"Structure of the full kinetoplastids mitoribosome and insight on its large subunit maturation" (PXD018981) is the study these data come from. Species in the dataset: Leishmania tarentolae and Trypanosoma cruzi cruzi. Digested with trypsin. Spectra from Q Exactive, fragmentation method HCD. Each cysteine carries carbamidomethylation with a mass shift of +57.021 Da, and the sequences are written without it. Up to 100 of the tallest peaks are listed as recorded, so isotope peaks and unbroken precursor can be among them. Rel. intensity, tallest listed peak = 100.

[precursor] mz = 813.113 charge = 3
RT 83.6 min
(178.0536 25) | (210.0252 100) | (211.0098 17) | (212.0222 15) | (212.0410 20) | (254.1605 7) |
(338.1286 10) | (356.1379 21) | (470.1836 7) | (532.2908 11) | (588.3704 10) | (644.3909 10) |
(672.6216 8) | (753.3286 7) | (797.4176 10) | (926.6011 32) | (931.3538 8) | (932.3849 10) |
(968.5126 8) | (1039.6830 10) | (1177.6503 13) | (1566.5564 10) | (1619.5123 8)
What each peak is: 338.1286: b3-H2O; 356.1379: b3; 470.1836: b4; 588.3704: y5; 926.6011: y8; 1039.6830: y9
Best candidate: SMHNQGTLQSAKDLPIKTINIK
Probability correct: 60%
Precursor neutral mass: 2436.317 Da